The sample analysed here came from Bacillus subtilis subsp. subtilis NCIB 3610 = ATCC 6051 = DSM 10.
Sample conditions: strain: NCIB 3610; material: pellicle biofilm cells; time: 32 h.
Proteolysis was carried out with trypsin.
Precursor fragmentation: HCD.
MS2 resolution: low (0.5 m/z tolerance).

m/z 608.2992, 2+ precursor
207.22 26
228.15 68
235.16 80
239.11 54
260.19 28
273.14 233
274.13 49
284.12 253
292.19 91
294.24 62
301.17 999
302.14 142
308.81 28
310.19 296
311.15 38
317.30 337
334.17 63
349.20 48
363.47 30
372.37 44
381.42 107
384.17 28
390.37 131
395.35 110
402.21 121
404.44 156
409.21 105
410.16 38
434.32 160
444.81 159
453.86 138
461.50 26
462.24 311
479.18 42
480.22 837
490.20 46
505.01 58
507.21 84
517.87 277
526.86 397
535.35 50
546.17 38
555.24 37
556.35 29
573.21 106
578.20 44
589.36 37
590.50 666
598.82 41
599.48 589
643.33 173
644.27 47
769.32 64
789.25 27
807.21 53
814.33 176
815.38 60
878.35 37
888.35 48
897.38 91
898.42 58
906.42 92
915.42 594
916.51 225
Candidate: YHTGNPHVYK
How sure: confident
Alternative assignments: none found
Molecular formula: C56H78N16O15; Theoretical neutral mass: 1214.5833 Da; Backbone bonds with an ion: 7 of 9; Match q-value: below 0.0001; Neutral mass: 1214.584 Da; Order not fixed by the main ion series: G4-N5, Y9-K10
What each peak is:
- a2, 273.14
- b2-17, 284.12
- y2-18, 292.19
- b2, 301.17
- y2, 310.19
- b3-18, 384.17
- b3, 402.21
- y3, 409.21
- y3+i, 410.16
- b8(2+), 453.86
- y9-18(2+), 517.87
- y9(2+), 526.86
- y4, 546.17
- b5-18, 555.24
- b5, 573.21
- precursor-18(2+), 599.48
- y5, 643.33
- y5+i, 644.27
- b7-18, 789.25
- b7, 807.21
- y7, 814.33
- y7+i, 815.38
- a8, 878.35
- b8-18, 888.35
- y8-18, 897.38
- b8, 906.42
- y8, 915.42
- y8+i, 916.51